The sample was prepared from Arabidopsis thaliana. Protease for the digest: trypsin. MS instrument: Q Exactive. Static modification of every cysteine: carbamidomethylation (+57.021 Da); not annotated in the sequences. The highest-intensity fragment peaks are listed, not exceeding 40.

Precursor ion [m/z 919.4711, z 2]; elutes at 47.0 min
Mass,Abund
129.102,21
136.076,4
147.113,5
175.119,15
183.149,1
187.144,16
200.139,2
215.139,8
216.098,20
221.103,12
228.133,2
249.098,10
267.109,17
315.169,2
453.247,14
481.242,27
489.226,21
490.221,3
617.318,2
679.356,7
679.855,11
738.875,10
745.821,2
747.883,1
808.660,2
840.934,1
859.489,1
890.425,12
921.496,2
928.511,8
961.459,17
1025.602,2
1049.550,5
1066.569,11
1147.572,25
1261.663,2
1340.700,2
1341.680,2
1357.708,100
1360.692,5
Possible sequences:
- TIEHPISVASWKPCGR 99%
Theoretical neutral mass: 1836.9305 Da; Matched intensity: 73%; Measured neutral mass: 1836.928 Da; Residues whose order the peaks leave open: T1-I2, P5-I6, S7-V8, S10-W11, P13-G15
Identified fragments: [(175.119, "y1"), (489.226, "y4"), (617.318, "y5"), (890.425, "y7"), (961.459, "y8"), (1147.572, "y10"), (1357.708, "y12"), (679.356, "y12^2"), (747.883, "y13^2"), (215.139, "b2"), (481.242, "b4"), (1340.700, "y12-NH3"), (738.875, "y13-H2O^2"), (187.144, "a2"), (453.247, "a4"), (249.098, "internal EH-H2O"), (267.109, "internal EH"), (679.855, "y12^2 isotope")]